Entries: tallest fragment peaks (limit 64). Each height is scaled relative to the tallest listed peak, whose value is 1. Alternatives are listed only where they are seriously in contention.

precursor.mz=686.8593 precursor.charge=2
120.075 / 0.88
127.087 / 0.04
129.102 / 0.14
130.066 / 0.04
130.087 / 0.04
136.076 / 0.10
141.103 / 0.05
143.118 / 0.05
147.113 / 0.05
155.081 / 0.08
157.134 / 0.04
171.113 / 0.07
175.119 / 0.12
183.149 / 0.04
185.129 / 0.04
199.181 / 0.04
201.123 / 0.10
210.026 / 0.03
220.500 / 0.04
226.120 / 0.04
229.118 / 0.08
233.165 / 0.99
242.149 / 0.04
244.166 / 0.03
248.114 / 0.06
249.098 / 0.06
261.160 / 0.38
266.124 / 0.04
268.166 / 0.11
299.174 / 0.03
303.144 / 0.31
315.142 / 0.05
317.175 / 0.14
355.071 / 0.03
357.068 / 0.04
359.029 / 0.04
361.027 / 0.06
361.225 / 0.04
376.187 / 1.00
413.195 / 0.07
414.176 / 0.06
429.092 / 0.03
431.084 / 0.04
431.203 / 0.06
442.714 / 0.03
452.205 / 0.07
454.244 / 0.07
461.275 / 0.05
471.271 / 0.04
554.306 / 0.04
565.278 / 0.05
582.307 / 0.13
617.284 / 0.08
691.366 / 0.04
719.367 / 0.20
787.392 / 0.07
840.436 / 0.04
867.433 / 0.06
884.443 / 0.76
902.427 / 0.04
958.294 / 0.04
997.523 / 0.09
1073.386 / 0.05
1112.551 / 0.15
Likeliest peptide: FIDLPGLWQHF - 99%
Mods: none
Chemical formula: C69H93N15O15
Precursor error: +4.7 ppm
Intensity explained: 64%
Bond coverage: 7 of 10
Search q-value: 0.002
Source protein: Glutamine synthetase (glnA, A0A564ZKI3)
Taxon: Candidatus Methylomirabilis
Neutral mass: 1371.704 Da
Cleavage: one end was not made by the enzyme
Stretches of unproven order: F1-I2, G6-L7, H10-F11
Fragment ions:
127.087 → PG-CO internal
143.118 → GL-CO internal
155.081 → PG internal
171.113 → GL internal
201.123 → ID-CO internal
229.118 → ID internal
233.165 → a2
261.160 → b2
266.124 → QH internal
268.166 → LPG internal
303.144 → y2
315.142 → WQ internal
376.187 → b3
413.195 → y3-H2O
414.176 → y3-NH3
431.203 → y3
452.205 → WQH internal
454.244 → PGLW internal
582.307 → PGLWQ internal
617.284 → y4
719.367 → PGLWQH internal
787.392 → y6
884.443 → y7
997.523 → y8
1112.551 → y9

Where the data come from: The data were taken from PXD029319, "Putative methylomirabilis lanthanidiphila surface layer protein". Source species: Candidatus Methylomirabilis lanthanidiphila. Conditions of this sample: material: enriched S-layer patches from bioreactor enrichment culture; medium: nitrite mineral medium with methane; extract: S-layer enrichment (SDS boiling, ultracentrifugation). The protein sample was treated with trypsin for digestion. The peptides were measured on Q Exactive.